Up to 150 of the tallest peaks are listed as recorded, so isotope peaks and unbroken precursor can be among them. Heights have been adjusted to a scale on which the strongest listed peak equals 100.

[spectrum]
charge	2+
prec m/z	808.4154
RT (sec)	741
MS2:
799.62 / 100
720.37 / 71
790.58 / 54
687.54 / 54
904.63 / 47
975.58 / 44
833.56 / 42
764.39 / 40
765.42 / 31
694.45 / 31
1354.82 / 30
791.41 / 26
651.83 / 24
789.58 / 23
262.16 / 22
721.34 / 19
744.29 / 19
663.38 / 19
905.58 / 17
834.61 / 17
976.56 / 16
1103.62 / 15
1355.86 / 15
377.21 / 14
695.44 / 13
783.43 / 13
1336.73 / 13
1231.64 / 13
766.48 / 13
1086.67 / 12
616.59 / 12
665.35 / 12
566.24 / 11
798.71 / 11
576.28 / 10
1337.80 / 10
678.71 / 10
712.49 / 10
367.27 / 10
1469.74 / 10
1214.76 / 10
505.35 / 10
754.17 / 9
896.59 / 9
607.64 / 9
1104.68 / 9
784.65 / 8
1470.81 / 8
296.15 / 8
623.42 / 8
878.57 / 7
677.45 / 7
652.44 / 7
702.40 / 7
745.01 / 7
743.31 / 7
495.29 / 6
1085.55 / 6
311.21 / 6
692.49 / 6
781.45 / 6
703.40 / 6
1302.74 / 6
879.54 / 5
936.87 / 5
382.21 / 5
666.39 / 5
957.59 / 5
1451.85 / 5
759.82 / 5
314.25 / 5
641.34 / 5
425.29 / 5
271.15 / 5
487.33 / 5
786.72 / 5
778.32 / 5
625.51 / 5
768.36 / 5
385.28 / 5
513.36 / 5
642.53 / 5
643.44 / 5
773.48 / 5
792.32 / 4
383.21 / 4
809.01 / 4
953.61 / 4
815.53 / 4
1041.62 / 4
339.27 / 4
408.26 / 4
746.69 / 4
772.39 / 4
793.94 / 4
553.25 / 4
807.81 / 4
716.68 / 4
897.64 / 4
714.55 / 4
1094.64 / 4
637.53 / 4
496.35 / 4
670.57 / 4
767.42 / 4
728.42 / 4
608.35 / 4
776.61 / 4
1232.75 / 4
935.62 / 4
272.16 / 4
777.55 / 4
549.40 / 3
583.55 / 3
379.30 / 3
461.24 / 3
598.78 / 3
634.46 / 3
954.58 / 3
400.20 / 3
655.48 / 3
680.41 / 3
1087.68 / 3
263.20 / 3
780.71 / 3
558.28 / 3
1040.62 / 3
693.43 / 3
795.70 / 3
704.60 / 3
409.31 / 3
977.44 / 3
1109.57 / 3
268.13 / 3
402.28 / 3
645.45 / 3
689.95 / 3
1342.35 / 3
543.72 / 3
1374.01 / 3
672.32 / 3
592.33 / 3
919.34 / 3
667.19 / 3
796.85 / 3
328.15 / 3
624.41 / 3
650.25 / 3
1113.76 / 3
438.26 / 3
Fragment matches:
262.16  y2 +DK
377.21  y3 +D
505.35  y4 +K
576.28  y5 +A
663.38  y6 +S
720.37  y7 +G
833.56  y8 +L
904.63  y9 +A
975.58  y10 +A
1103.62  y11 +Q
1231.64  y12 +Q
616.59  y12^2
1302.74  y13 +A
651.83  y13^2
687.54  y14^2 +A
744.29  y15^2 +L
314.25  b3 +ELA
385.28  b4 +A
513.36  b5 +Q
641.34  b6 +Q
712.49  b7 +A
783.43  b8 +A
896.59  b9 +L
953.61  b10 +G
1040.62  b11 +S
1354.82  b14 +AKD
1469.74  b15 +D
487.33  y4-H2O
702.40  y7-H2O
815.53  y8-H2O
957.59  y10-H2O
1086.67  y11-NH3
296.15  b3-H2O
367.27  b4-H2O
495.29  b5-H2O
623.42  b6-H2O
694.45  b7-H2O
878.57  b9-H2O
935.62  b10-H2O
1094.64  b12-NH3
1336.73  b14-H2O
1451.85  b15-H2O
799.62  parent-H2O^2
721.34  y7 iso1
834.61  y8 iso1
897.64  b9 iso1
905.58  y9 iso1
976.56  y10 iso1
1087.68  y11-NH3 iso1
1104.68  y11 iso1
1232.75  y12 iso1
1337.80  b14-H2O iso1
1355.86  b14 iso1
1470.81  b15 iso1
Ranking: {"ELAAQQAALGSAKDDK": "confident, 99%"}
Mods: none
Error: -3.1 ppm
Backbone bonds with an ion: 15 of 15
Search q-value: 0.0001
Source protein: ATP synthase subunit delta, mitochondrial (Tb427.06.4990, P0DPG2)
Position in protein: 145-160
Species: Trypanosoma brucei
Residues the ladder does not order: none

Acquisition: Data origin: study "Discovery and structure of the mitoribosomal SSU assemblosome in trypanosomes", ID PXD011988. Derived from Trypanosoma brucei brucei TREU927. Recorded for this sample: strain: TREU927; material: affinity-purified mitoribosomal small subunit assembly intermediate. Protease for the digest: trypsin. MS/MS acquired on LTQ Orbitrap Elite. Fragments were measured at unit resolution, so match them within 0.5 m/z.